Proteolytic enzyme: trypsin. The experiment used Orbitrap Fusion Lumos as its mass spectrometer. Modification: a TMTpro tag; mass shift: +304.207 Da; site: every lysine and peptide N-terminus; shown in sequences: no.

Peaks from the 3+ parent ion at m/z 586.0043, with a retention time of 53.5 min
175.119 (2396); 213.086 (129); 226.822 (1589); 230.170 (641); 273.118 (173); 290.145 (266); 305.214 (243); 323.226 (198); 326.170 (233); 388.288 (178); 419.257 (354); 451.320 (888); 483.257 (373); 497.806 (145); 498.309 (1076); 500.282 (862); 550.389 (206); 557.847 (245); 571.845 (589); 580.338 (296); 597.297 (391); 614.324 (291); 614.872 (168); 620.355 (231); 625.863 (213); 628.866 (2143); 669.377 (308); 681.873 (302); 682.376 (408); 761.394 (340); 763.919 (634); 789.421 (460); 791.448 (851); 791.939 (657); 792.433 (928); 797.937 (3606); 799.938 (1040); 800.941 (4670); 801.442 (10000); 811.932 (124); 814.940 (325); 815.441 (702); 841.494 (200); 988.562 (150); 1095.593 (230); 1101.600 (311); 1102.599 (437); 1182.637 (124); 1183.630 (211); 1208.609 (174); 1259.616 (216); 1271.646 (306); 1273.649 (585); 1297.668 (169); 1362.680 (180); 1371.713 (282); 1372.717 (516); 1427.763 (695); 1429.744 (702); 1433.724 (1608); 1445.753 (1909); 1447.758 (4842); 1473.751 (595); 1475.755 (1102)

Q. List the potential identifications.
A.
  NSGKFNPLDR: confident

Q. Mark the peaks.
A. 175.119 is y1; 273.118 is y2-NH3; 290.145 is y2; 305.214 is tag ion; 326.170 is int. PLD; 419.257 is b1; 483.257 is y4-NH3; 498.309 is b4²⁺; 500.282 is y4; 571.845 is b5²⁺; 597.297 is y5-NH3; 614.324 is y5; 620.355 is b6-NH3²⁺; 625.863 is y8²⁺; 628.866 is b6²⁺; 669.377 is y9²⁺; 761.394 is y6; 791.448 is b9²⁺

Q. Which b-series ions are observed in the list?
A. b1, b4, b5, b6 and b9.

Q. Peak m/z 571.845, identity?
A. m/z 571.845 is labelled b5²⁺, which refers to the first 5 residues (NSGKF), charge 2+.